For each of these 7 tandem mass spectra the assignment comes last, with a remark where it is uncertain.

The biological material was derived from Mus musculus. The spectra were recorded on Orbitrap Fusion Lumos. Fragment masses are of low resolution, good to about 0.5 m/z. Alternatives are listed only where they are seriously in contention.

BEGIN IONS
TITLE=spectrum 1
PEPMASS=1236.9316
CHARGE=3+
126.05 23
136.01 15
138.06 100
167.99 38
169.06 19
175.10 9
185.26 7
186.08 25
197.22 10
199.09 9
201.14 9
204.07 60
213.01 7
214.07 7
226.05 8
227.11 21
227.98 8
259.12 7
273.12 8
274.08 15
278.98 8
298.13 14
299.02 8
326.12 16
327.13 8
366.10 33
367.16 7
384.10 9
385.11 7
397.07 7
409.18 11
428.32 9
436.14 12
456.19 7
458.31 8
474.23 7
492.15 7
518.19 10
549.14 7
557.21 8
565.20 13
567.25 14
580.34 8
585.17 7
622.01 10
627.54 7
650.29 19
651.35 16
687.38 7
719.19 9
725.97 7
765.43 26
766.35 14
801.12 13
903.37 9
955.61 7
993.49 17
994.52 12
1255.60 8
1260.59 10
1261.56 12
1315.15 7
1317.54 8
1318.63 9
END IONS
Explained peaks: nothing assigned
Plausible peptides: unidentified

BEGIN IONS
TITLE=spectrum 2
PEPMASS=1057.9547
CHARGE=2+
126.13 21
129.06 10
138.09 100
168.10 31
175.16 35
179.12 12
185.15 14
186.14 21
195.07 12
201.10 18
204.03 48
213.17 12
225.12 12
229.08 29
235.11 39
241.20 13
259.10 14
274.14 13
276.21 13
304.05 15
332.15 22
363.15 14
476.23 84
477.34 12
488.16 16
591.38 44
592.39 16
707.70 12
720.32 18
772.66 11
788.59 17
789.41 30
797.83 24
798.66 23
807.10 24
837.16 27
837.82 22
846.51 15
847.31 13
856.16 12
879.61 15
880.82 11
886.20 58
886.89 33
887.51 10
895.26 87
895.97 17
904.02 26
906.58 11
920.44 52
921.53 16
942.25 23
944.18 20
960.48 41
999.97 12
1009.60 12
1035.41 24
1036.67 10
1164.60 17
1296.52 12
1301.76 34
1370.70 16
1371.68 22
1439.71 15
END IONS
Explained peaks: 895.26 [y_15²⁺ or y_16-H3PO4²⁺]; 476.23 [y_4]; 920.44 [y_8]; 591.38 [y_5]; 175.16 [y_1]; 1301.76 [y_11]; 789.41 [y_7-H2O]; 229.08 [b_2]; 1035.41 [y_9]; 797.83 [y_14-H3PO4²⁺]; 944.18 [y_16²⁺]; 201.10 [a_2]; 1164.60 [y_10]; 921.53 [y_8 M+1]; 592.39 [y_5 M+1]; 1370.70 [y_12-H3PO4]; 259.10 [y_2-NH3]; 363.15 [y_3]; 276.21 [y_2]; 477.34 [y_4 M+1]
Plausible peptides:
#1 VEPPHSS[+79.9663]HEDLTDDLSTR - about even, 60%
#2 VEPPHS[+79.9663]SHEDLTDDLSTR - less likely, 35%

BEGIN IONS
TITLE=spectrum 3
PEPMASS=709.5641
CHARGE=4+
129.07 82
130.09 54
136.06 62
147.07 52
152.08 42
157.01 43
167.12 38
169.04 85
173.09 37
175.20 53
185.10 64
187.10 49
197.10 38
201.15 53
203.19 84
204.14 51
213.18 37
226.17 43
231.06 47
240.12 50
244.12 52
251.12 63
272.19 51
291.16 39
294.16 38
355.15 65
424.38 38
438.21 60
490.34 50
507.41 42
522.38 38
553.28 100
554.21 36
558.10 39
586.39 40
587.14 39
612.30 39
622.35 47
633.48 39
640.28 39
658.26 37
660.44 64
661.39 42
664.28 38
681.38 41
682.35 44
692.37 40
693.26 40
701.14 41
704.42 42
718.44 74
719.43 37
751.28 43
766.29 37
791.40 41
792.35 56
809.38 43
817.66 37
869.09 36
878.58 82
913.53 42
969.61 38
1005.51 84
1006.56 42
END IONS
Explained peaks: nothing assigned
Plausible peptides: unknown

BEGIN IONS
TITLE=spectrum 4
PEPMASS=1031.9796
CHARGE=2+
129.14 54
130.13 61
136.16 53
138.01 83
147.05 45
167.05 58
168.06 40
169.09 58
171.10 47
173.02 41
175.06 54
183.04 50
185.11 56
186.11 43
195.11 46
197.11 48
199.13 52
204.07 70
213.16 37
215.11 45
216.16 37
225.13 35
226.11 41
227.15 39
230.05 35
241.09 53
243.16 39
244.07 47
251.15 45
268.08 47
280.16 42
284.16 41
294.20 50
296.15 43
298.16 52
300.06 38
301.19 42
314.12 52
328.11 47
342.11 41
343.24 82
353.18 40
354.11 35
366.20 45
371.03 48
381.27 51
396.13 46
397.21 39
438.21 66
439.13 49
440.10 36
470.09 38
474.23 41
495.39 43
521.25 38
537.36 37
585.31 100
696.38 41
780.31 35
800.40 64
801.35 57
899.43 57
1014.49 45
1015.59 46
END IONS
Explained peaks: nothing assigned
Plausible peptides: no confident match

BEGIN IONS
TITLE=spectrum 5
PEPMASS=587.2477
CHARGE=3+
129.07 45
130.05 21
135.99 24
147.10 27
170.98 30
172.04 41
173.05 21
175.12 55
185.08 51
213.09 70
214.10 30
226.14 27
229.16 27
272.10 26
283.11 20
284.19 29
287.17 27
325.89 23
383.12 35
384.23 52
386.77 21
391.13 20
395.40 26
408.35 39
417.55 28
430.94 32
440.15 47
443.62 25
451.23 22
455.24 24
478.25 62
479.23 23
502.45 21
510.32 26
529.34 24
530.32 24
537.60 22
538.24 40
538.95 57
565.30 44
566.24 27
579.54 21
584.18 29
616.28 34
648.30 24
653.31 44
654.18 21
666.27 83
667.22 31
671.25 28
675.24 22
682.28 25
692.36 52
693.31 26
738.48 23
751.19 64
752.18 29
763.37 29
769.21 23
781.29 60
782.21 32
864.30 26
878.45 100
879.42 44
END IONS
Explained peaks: 878.45 [y_8]; 666.27 [y_6]; 478.25 [y_4]; 781.29 [y_7]; 175.12 [y_1]; 440.15 [y_8²⁺]; 129.07 [a_1]; 565.30 [y_5]; 879.42 [y_8 M+1]; 782.21 [y_7 M+1]; 667.22 [y_6 M+1]; 584.18 [b_5-H3PO4]; 284.19 [b_4²⁺]; 763.37 [y_7-H2O]; 671.25 [b_6-H3PO4]; 272.10 [y_2-H2O]; 682.28 [b_5]; 648.30 [y_6-H2O]; 479.23 [y_4 M+1]; 769.21 [b_6]; 391.13 [y_3 or y_7²⁺]; 283.11 [b_3-H3PO4 or y_5²⁺]
Plausible peptides:
#1 RGS[+79.9663]WDSLPDTSSTDR - almost certain, 99%

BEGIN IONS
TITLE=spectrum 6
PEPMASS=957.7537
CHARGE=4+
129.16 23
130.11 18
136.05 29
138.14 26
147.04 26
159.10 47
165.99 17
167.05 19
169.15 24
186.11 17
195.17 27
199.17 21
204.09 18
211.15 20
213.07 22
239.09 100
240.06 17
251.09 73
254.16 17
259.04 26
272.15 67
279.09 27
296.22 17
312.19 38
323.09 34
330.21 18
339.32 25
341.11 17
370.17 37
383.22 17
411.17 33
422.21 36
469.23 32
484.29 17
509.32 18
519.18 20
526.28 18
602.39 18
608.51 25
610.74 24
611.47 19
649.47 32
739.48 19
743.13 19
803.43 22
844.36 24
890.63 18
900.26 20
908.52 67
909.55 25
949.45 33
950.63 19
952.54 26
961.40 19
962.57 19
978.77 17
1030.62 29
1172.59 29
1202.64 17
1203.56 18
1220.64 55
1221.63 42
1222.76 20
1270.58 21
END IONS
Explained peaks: nothing assigned
Plausible peptides: not identified

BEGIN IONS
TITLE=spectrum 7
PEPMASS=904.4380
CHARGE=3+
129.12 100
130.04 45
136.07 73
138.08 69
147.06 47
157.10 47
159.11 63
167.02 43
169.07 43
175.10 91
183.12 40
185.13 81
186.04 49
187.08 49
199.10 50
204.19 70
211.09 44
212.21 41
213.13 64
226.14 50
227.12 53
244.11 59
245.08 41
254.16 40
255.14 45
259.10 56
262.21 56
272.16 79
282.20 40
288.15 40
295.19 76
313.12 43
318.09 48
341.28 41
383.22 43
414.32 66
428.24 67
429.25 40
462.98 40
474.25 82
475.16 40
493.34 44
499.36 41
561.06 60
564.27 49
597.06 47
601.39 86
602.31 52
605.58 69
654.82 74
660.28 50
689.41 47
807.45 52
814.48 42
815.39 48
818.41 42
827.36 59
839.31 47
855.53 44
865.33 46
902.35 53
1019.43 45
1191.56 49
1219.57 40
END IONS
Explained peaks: 129.12 [a_1]; 175.10 [y_1]; 601.39 [b_5]; 474.25 [y_4]; 654.82 [b_12²⁺]; 605.58 [b_11²⁺]; 414.32 [b_7²⁺]; 827.36 [b_7]; 262.21 [y_2]; 902.35 [y_9-H3PO4]; 226.14 [a_2]; 815.39 [y_8-H3PO4]; 689.41 [y_6]; 157.10 [y_1-H2O]; 254.16 [b_2]; 462.98 [b_8²⁺]
Plausible peptides:
#1 RPLPHPEPLTAVFQQSGS[+79.9663]QSPDSR - about even, 55%
#2 RPLPHPEPLTAVFQQSGSQS[+79.9663]PDSR - less likely, 35%
#3 RPLPHPEPLTAVFQQS[+79.9663]GSQSPDSR - less likely, 5%